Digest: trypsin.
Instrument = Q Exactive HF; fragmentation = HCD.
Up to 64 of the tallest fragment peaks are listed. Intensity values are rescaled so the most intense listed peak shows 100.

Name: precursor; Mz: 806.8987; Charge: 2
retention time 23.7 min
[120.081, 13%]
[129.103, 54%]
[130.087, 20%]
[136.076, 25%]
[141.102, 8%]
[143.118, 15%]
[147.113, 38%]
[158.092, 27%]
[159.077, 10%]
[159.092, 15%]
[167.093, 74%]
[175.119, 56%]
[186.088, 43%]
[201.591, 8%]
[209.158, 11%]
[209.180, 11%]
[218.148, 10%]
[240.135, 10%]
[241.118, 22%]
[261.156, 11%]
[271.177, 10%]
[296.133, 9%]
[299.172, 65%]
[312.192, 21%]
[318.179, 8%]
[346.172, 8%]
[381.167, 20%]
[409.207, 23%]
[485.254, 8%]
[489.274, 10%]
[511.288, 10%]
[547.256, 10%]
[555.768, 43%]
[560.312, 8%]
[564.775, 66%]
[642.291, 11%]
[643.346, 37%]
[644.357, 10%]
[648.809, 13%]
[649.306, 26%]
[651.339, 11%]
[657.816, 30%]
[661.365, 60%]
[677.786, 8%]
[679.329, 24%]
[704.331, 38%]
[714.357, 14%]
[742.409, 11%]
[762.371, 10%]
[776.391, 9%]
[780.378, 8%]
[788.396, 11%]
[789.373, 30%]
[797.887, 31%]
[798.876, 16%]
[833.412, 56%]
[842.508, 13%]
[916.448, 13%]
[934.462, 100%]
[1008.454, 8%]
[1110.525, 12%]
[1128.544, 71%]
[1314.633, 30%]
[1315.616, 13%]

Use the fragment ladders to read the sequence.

Since the precursor at m/z 806.8987 has charge 2+, its neutral mass is 1611.783 Da.

y ions, from the C-terminus, starting at water plus a proton (19.018):
y1 175.119: +156.101 = R
y? 489.274: +314.155 = possibly K + W, or Q + W (order not shown)
y? 560.312: +71.038 = A
y? 661.365: +101.053 = T
y? 776.391: +115.026 = D
y? 833.412: +57.021 = G
y? 934.462: +101.050 = T
y? 1128.544: +194.082 = H(+57.02)
y? 1314.633: +186.089 = W
Gap between the last y ion and the whole peptide (MH+): 298.16 = a gap (residues unknown)

b ions in order from the N-terminus, measured from a proton (1.007):
b2 186.088: +185.081 = possibly A + N, or G + Q (order not shown)
b3 299.172: +113.084 = L/I
b4 485.254: +186.082 = W
b5 679.329: +194.075 = H(+57.02)
b6 780.378: +101.049 = T

These singly charged ions give only part of the sequence: (185.081 Da)LWH(cam)TGDTA(314.155 Da)R. Any L could be I.

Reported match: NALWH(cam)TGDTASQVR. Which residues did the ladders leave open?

185.081 = NA (calculated 185.080)
314.155 = SQV (calculated 314.159)
Peptide mass: 1611.775 Da (calculated).

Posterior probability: 0.90
What each peak is: y1 = 175.119, y4 = 489.274, y5 = 560.312, y6 = 661.365, y7 = 776.391, y8 = 833.412, y9 = 934.462, y10 = 1128.544, y10(2+) = 564.775, y11 = 1314.633, y11(2+) = 657.816, y12(2+) = 714.357, b2 = 186.088, b3 = 299.172, b4 = 485.254, b5 = 679.329, b6 = 780.378, y9-H2O = 916.448, y10-H2O = 1110.525, y10-H2O(2+) = 555.768, y11-H2O(2+) = 648.809, y11-NH3(2+) = 649.306, b6-H2O = 762.371, a2 = 158.092, a3 = 271.177, a5 = 651.339, p-H2O(2+) = 797.887, int TG = 159.077, int WH(cam) = 381.167, immonium W = 159.092